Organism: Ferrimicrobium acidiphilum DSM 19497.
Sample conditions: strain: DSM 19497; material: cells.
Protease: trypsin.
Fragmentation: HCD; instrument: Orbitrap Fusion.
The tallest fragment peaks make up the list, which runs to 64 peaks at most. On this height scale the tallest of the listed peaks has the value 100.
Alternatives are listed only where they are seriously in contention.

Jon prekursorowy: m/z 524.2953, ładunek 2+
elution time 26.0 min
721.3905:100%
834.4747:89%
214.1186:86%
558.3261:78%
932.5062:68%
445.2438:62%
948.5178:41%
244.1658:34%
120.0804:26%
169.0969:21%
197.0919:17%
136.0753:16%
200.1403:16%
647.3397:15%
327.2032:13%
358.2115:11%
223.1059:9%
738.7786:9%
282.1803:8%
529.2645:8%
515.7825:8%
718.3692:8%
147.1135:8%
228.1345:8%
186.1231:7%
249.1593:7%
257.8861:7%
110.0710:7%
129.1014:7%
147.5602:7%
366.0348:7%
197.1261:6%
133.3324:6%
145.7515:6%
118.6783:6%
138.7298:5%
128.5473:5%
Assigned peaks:
m/z 721.3905: y6+
m/z 834.4747: y7+
m/z 214.1186: b2+
m/z 558.3261: y5+
m/z 445.2438: y4+
m/z 948.5178: y8+
m/z 244.1658: y2+
m/z 197.0919: b2-NH3+
m/z 136.0753: immonium Y
m/z 200.1403: int(NL-CO)
m/z 327.2032: b3+
m/z 358.2115: y3+
m/z 515.7825: precursor-NH3++
m/z 147.1135: y1+
m/z 228.1345: int(NL)
m/z 186.1231: a2+
m/z 129.1014: y1-H2O+
Rank 1: VNLYLSNPK (prob. 99%)
Modifications: none
Molecular formula: C48H78N12O14
Calculated mass: 1046.5760 Da
Precursor mass error: +0.0 ppm
Explained intensity: 71%
Bonds covered: 8 of 8
Protein's organism: Ferrimicrobium acidiphilum
Order not fixed by the main ion series: none